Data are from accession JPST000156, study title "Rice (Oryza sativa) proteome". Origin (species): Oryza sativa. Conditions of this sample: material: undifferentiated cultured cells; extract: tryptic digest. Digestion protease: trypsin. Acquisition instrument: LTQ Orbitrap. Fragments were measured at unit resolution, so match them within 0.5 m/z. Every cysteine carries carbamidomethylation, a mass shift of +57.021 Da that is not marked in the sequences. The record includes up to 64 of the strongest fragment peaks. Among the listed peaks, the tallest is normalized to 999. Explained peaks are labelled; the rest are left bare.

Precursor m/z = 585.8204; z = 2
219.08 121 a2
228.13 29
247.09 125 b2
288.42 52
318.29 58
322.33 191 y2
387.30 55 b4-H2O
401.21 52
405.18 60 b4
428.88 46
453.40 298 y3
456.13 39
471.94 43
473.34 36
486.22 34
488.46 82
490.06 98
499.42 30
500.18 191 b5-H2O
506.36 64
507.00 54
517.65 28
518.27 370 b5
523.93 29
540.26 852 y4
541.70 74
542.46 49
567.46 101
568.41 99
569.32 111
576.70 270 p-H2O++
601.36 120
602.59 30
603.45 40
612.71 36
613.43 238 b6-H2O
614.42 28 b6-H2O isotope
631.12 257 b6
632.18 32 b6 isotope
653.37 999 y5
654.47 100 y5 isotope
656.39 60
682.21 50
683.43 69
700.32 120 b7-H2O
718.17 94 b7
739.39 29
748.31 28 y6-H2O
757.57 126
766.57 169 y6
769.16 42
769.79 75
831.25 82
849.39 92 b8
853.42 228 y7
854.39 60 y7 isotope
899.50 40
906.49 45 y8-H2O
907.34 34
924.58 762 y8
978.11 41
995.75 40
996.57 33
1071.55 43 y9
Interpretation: VFASLISMFR
How sure: very high
Competing matches: none
PTMs: none | Monoisotopic mass: 1169.6267 Da | Mass error: -0.4 ppm | Observed mass: 1169.626 Da | Residues whose order the peaks leave open: F9-R10